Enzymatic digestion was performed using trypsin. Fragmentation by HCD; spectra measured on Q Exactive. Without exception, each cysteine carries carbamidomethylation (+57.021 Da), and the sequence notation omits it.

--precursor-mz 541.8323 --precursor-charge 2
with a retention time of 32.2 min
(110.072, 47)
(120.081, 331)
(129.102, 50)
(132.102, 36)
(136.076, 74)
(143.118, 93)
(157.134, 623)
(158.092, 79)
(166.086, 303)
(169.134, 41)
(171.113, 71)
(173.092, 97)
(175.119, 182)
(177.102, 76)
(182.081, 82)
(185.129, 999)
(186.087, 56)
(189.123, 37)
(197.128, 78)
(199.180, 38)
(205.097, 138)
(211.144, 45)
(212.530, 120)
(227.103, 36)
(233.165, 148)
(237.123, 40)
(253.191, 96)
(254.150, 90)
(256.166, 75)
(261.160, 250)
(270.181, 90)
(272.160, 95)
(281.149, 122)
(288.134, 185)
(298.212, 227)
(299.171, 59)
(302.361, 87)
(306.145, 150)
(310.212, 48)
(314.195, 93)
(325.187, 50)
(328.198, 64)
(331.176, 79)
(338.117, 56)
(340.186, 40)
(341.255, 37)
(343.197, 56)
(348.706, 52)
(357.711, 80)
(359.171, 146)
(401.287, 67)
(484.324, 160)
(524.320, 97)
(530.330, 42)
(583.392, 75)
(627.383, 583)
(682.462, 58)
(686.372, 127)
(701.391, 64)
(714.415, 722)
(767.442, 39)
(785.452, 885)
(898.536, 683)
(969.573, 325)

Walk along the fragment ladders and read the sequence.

The precursor, m/z 541.8323 with charge state 2+, has neutral mass 1081.650 Da.

The y-ion series, read from the C-terminus, with a start of 19.018 (water plus a proton):
y1 175.119: +156.101 = R
y3 401.287: +226.168 = a gap consistent with L/I + L/I
y4 530.330: +129.043 = E
y5 627.383: +97.053 = P
y6 714.415: +87.032 = S
y7 785.452: +71.037 = A
y8 898.536: +113.084 = L/I
y9 969.573: +71.037 = A
From the final y ion to the whole peptide (MH+): 113.08 = L/I

b series, N-terminal residue first, counted from a proton (1.007):
b2 185.129: +184.122 = a gap, perhaps A + L/I
b3 298.212: +113.083 = L/I

So far the sequence reads LALASPE<226.168>R, with masses in place of the unread parts. Mass does not tell L from I, so L stands for either.

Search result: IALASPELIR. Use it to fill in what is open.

LI weighs 226.168, for the gap of 226.168.
Calculated mass 1081.650 Da; observed 1081.650 Da.

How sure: confident
Peak identities:
a2: 157.134
y1-NH3: 158.092
y1: 175.119
b2: 185.129
PE internal: 227.103
LAS-H2O internal: 254.150
ALA internal: 256.166
LAS internal: 272.160
b3: 298.212
y5++: 314.195
PEL internal: 340.186
ALAS internal: 343.197
y6-H2O++: 348.706
y6++: 357.711
y3: 401.287
y4: 530.330
y5: 627.383
y6: 714.415
y7-H2O: 767.442
y7: 785.452
y8: 898.536
y9: 969.573